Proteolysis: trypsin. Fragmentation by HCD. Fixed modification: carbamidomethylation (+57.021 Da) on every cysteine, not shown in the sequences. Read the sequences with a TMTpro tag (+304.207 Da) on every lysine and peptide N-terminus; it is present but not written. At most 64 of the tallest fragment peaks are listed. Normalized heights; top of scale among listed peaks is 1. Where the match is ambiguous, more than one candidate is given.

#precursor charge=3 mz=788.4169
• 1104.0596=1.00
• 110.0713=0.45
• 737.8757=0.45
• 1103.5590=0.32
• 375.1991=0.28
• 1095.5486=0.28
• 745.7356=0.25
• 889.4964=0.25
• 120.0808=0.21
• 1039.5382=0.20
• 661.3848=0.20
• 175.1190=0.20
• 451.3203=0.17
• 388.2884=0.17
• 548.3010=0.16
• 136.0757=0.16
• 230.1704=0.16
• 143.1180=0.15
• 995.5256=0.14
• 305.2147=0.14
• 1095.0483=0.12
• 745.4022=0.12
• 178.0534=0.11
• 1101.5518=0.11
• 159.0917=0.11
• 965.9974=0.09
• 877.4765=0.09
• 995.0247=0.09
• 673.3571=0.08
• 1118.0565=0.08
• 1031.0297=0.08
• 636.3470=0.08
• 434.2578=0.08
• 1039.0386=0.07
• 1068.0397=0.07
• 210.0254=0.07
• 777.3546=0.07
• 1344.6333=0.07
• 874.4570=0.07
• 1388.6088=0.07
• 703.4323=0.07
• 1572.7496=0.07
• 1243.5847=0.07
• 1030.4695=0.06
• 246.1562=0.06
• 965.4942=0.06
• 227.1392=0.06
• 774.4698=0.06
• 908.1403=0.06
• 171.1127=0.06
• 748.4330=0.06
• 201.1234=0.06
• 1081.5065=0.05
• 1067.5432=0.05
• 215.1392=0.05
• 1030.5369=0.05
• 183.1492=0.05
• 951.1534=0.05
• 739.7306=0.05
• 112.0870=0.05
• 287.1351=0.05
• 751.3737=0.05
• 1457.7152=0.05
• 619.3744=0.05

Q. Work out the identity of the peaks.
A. [(375.20, "y3"), (777.35, "y6"), (737.88, "y12(2+)"), (965.49, "y16(2+)"), (434.26, "b1"), (548.30, "b2"), (661.38, "b3"), (774.47, "b4"), (889.50, "b5"), (995.02, "b14(2+)"), (1030.54, "b15(2+)"), (287.14, "y2-NH3"), (1030.47, "y8-NH3"), (1243.58, "y10-NH3"), (1344.63, "y11-NH3"), (1457.72, "y12-NH3"), (1572.75, "y13-NH3"), (112.09, "immonium R-NH3"), (305.21, "tag ion"), (966.00, "y16(2+) 13C"), (995.53, "b14(2+) 13C"), (1031.03, "b15(2+) 13C")]

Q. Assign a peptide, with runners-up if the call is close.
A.
1) ENIIDLTNVNRCLEARE (confidence 99%)

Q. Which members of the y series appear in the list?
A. y3, y6, y12 and y16.

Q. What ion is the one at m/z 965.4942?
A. Assignment for m/z 965.4942: y16(2+), i.e. the last 16 residues (NIIDLTNVNRCLEARE), charge 2+.